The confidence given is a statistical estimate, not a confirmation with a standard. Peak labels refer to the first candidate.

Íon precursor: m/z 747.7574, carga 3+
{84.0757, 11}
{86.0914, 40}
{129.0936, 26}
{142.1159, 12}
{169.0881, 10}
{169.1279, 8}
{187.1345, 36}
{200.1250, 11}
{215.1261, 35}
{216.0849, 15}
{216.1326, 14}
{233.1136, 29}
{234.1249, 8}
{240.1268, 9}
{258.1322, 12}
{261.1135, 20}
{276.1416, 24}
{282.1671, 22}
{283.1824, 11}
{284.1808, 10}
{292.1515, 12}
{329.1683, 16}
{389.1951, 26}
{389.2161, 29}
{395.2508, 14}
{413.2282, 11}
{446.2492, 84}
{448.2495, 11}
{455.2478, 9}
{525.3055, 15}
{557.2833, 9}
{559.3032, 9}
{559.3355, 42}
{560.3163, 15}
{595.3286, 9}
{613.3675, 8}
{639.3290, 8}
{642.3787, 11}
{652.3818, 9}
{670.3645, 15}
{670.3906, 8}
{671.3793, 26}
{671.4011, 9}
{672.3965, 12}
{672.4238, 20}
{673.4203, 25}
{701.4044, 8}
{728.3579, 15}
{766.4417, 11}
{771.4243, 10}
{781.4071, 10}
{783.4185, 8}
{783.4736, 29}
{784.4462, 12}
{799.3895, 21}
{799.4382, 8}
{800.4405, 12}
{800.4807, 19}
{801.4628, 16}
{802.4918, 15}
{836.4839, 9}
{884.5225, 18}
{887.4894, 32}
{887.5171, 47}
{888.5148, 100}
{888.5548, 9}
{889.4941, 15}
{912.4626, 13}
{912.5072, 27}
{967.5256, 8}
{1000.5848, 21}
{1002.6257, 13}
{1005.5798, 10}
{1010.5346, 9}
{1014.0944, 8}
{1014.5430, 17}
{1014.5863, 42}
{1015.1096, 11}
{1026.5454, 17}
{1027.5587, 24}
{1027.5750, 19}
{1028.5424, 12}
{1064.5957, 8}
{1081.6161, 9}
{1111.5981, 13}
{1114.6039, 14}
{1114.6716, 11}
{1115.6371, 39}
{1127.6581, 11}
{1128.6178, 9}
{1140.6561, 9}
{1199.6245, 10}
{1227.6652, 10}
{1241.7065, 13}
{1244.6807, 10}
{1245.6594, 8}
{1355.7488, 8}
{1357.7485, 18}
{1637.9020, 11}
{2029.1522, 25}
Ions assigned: {"y4+": 446.2492, "y5+": 559.3355, "y12-NH3++": 670.3645, "y6+": 672.4238, "b7+": 771.4243, "y7-NH3+": 783.4736, "y7+": 800.4807, "b8+": 884.5225, "y8+": 887.5171, "y8+ isotope": 888.5148, "b16-NH3++": 889.4941, "y9+": 1000.5848, "y15+": 1637.9020}
Matches:
1) ITPYKPAILENLSQLLGLEK selected as M+1 (confidence 0.75)
2) ITPYKPVILESLSQLLGLEK (confidence 0.15)
Precursor neutral mass: 2240.250 Da (M+1 peak)

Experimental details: Recorded for this sample: organism: Helicobacter pylori. The peptides come from proteins digested with trypsin.